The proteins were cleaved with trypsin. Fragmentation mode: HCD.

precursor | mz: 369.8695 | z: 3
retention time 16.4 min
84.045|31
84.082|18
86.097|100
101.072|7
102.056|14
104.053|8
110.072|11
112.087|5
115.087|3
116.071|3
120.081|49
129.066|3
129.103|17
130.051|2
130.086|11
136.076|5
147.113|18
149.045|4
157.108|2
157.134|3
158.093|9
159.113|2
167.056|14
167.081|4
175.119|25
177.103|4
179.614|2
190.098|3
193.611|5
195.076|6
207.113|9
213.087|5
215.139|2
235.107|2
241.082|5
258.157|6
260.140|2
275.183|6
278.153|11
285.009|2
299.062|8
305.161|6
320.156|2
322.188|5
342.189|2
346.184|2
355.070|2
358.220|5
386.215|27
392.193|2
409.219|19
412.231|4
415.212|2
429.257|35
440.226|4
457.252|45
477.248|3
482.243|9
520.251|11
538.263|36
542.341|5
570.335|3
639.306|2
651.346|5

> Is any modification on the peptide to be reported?
No modification to report.

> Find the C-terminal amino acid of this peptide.
It is arginine (R).

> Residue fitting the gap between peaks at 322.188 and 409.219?
The gap comes to 87.031. The residue that fits is serine (S), residue mass 87.032.

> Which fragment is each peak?
175.12: y1 +R
322.19: y2 +F
409.22: y3 +S
538.26: y4 +E
651.35: y5 +I
258.16: b2 +RT
386.22: b3 +Q
193.61: b3^2+
457.25: b4 +A
570.34: b5 +I
157.11: y1-H2O
158.09: y1-NH3
305.16: y2-NH3
392.19: y3-NH3
520.25: y4-H2O
440.23: b4-NH3
358.22: a3
429.26: a4
542.34: a5
207.11: int SF-CO
235.11: int SF
84.05: imm(E-H2O)
86.10: imm(L/I)
101.07: imm(Q)
102.06: imm(E)
112.09: imm(R-NH3)
120.08: imm(F)

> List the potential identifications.
1. RTQAIESFR, 99%

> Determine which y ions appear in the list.
y1, y2, y3, y4 and y5.

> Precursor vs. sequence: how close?
The computed m/z is 369.8684; the error is therefore +3.1 ppm.

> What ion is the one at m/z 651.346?
The m/z 651.346 peak is y5, meaning the last 5 residues (IESFR), charge 1+.